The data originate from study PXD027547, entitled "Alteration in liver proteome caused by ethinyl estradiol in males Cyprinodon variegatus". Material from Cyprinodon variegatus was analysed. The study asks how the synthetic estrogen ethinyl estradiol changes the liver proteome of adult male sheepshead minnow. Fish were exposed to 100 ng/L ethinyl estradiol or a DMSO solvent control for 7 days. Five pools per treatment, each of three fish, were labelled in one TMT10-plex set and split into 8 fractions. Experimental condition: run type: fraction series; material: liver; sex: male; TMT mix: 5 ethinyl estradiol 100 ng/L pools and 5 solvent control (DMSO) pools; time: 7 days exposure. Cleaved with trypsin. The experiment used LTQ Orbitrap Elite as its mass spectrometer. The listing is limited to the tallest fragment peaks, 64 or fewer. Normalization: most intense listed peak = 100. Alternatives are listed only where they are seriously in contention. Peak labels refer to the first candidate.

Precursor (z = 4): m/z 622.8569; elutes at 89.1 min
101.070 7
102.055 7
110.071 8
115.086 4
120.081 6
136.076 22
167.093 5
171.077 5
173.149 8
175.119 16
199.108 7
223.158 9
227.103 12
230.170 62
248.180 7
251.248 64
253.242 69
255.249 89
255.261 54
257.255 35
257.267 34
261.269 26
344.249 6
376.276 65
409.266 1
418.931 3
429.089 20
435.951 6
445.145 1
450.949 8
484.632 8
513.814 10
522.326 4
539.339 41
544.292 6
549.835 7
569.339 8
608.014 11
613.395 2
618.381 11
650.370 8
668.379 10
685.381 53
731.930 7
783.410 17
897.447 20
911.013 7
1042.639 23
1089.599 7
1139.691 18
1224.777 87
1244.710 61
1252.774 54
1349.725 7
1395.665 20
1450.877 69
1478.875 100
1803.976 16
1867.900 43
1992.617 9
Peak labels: y1 at 376.276, y2 at 539.339, y3 at 668.379, y4 at 783.410, y5 at 897.447, y9 at 1349.725, b4 at 685.381, b5 at 1042.639, b6 at 1139.691, b7 at 1252.774, b9 at 1478.875, b11³⁺ at 569.339, b12²⁺ at 911.013, y3-H2O at 650.370, b7-NH3²⁺ at 618.381, b12-NH3 at 1803.976, a7 at 1224.777, a9 at 1450.877, prec²⁺ at 1244.710, immonium E at 102.055, immonium Y at 136.076, cleaved tag at 230.170
Potential peptides:
* (tmt)-RSPDK(tmt)PLPELNDEYK(tmt) (almost certain, 99%)
Elemental formula: C103[13C]12H185N24[15N]3O33; Source protein: Small RNA binding exonuclease protection factor La (A0A3Q2EHP2); Location: 89-103